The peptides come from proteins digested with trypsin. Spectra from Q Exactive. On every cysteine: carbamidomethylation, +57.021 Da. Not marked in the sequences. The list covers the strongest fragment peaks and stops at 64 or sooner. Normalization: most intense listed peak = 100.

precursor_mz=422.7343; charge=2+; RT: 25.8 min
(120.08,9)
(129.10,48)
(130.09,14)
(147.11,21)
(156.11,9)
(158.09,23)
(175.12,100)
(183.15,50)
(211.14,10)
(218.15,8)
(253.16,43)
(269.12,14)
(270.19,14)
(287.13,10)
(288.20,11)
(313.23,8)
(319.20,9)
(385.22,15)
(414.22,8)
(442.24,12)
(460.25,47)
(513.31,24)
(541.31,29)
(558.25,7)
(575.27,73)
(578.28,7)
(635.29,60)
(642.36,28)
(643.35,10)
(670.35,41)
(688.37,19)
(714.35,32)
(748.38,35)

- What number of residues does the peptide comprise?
  Its length is 7 residues.

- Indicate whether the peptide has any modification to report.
  Nope.

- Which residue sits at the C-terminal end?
  Residue: arginine (R).

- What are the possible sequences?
  LRDGVER (confidence 0.99)

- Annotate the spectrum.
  [(158.09, "y1-NH3"), (175.12, "y1"), (253.16, "b2-NH3"), (270.19, "b2"), (287.13, "y2-NH3"), (385.22, "b3"), (414.22, "precursor-NH3^2"), (442.24, "b4"), (460.25, "y4"), (513.31, "a5"), (541.31, "b5"), (558.25, "y5-NH3"), (575.27, "y5"), (642.36, "a6"), (670.35, "b6"), (714.35, "y6-NH3")]